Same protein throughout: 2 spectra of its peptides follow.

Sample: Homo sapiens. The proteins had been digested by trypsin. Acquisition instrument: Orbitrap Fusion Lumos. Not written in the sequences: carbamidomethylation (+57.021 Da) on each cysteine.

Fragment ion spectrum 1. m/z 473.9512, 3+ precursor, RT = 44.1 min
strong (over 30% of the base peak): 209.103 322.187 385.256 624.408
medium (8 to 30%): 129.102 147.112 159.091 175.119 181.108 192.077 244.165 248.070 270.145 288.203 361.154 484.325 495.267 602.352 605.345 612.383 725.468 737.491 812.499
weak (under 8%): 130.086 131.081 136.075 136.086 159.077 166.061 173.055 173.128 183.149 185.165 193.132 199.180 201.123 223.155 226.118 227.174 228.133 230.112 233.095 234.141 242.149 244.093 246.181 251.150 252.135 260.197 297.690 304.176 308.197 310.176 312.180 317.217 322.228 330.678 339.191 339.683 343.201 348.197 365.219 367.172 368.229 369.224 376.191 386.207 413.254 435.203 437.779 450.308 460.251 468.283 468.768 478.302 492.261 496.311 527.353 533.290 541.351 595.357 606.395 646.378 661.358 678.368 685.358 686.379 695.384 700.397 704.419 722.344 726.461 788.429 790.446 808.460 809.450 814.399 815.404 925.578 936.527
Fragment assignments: [(175.119, "y1"), (288.203, "y2"), (385.256, "y3"), (193.132, "y3^2"), (484.325, "y4"), (612.383, "y5"), (725.468, "y6"), (812.499, "y7"), (925.578, "y8"), (646.378, "y11^2"), (495.267, "b4"), (695.384, "b6"), (348.197, "b6^2"), (808.460, "b7"), (936.527, "b8"), (468.768, "b8^2"), (368.229, "y3-NH3"), (595.357, "y5-NH3"), (339.191, "b6-H2O^2"), (339.683, "b6-NH3^2"), (460.251, "b8-NH3^2"), (468.283, "prec-NH3^3"), (367.172, "TQH internal")]
Leading candidate: KTQHLSLQVPLR
Estimated confidence: confident
Also possible: none found

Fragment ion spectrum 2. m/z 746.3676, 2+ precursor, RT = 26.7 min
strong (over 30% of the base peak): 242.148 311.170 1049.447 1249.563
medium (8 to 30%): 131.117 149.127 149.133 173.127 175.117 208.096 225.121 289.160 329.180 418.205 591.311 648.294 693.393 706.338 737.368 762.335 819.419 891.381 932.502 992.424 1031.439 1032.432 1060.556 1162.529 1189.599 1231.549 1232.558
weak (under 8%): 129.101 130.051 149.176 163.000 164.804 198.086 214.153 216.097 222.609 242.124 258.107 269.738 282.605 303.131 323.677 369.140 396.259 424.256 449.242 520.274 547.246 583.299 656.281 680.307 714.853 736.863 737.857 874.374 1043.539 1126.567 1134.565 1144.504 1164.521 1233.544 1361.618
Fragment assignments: [(175.117, "y1"), (449.242, "y3"), (520.274, "y4"), (591.311, "y5"), (706.338, "y6"), (819.419, "y7"), (932.502, "y8"), (1060.556, "y9"), (1189.599, "y10"), (303.131, "b3"), (1043.539, "y9-NH3"), (656.281, "b6-NH3"), (1162.529, "b11-H2O"), (737.368, "prec-H2O^2"), (737.857, "prec-NH3^2"), (258.107, "DAA internal")]
Leading candidate: SSQEQLLDAAHHR
Estimated confidence: confident
Also possible: none found

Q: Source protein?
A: Bridge-like lipid transfer protein family member 1 (BLTP1, Q2LD37).